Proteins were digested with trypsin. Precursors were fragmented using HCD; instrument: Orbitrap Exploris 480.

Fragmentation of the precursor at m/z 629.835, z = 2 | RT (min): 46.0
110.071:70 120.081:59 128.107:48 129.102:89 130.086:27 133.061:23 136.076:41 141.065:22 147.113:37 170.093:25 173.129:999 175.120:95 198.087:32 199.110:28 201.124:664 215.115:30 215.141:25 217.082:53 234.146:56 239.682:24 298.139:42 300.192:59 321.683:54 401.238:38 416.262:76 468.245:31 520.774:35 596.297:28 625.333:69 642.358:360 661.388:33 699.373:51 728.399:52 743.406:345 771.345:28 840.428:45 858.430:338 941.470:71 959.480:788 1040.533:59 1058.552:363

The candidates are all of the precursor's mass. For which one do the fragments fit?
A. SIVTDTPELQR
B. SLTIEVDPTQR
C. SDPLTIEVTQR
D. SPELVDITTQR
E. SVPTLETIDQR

A - SIVTDTPELQR.

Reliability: 99%
What each peak is: 173.13: a2 | 959.48: y8 | 201.12: b2 | 1058.55: y9 | 642.36: y5 | 743.41: y6 | 858.43: y7 | 175.12: y1 | 416.26: y3 | 941.47: y8-H2O | 625.33: y5-NH3 | 300.19: b3 | 1040.53: y9-H2O | 321.68: y5(2+) | 217.08: internal-TD | 840.43: y7-H2O | 401.24: b4 | 520.77: y9-H2O(2+) | 468.25: internal-PELQ